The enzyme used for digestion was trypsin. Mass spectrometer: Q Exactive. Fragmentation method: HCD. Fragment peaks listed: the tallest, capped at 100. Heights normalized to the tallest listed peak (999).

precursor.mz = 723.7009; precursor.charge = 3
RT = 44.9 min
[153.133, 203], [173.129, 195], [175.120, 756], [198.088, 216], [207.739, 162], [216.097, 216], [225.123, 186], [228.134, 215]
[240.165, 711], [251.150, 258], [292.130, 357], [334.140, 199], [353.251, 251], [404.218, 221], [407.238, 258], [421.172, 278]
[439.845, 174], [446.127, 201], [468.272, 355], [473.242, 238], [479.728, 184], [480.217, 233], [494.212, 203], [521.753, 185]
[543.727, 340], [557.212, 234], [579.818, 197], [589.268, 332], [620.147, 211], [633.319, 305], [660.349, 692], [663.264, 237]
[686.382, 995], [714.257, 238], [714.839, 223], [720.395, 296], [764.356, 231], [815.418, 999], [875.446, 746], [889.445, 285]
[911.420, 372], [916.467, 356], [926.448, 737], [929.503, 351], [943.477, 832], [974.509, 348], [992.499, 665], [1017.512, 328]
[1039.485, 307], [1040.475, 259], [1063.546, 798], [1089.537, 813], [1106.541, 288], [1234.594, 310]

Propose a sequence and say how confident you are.
K[+6.0201]QTIENSQGAYQEAFDISK[+6.0201]
Reliability: 0.99

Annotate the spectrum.
  815.418 y7
  686.382 y6
  943.477 y8
  1089.537 y9-NH3
  1063.546 b10
  926.448 y8-NH3
  240.165 y2
  992.499 b9
  292.130 internal YQ
  468.272 y4
  974.509 b9-H2O
  1234.594 y11
  720.395 b6
  1106.541 y9
  421.172 internal YQE
  353.251 y3
  404.218 b7^2
  216.097 internal SQ
  198.088 internal SQ-H2O
  153.133 y1
  334.140 internal AFD